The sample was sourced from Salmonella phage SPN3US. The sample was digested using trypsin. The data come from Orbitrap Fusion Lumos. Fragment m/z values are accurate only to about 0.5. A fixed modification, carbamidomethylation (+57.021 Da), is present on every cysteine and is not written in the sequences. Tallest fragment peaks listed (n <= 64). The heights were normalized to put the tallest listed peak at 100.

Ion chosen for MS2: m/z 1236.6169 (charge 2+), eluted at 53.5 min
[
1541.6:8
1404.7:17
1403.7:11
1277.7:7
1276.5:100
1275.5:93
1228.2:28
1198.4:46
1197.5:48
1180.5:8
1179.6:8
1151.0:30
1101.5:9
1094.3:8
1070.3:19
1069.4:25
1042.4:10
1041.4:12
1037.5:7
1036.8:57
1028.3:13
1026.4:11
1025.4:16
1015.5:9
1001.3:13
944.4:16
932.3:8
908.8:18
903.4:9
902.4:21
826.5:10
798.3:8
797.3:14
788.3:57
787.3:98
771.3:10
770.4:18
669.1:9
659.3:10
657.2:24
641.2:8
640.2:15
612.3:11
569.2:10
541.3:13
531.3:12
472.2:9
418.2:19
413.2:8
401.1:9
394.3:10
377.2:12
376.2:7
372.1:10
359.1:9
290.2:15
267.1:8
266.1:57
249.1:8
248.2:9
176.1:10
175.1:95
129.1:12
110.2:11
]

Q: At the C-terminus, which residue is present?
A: It is arginine (R).

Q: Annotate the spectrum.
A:
| m/z | ion |
|---|---|
| 175.1 | y1 |
| 290.2 | y2 |
| 401.1 | b4 |
| 418.2 | y3 |
| 472.2 | b5 |
| 531.3 | y4 |
| 569.2 | b6-NH3 |
| 640.2 | b7-NH3 |
| 641.2 | b7-NH3 iso1 |
| 657.2 | b7 |
| 659.3 | y5 |
| 770.4 | y6-NH3 |
| 771.3 | y6-NH3 iso1 |
| 787.3 | y6 |
| 788.3 | y6 iso1 |
| 902.4 | y7 |
| 903.4 | y7 iso1 |
| 932.3 | b9 |
| 944.4 | y15^2 |
| 1015.5 | y8 |
| 1036.8 | y17^2 |
| 1069.4 | b10 |
| 1070.3 | b10 iso1 |
| 1094.3 | y18^2 |
| 1151.0 | y19^2 |
| 1179.6 | b11-H2O |
| 1197.5 | b11 |
| 1275.5 | y10 |
| 1276.5 | b12-H2O |
| 1403.7 | y11 |

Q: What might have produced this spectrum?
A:
  GDIDANAFQHKPYLDQQIKDR | 0.99

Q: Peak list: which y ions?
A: y1, y2, y3, y4, y5, y6, y7, y8, y10, y11, y15, y17, y18 and y19.

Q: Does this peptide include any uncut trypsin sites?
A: Cleavage was missed after K19, for a total of 1.

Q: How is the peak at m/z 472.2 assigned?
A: The m/z 472.2 peak is b5, meaning the first 5 residues (GDIDA), charge 1+.

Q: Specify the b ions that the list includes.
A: b4, b5, b7, b9, b10 and b11.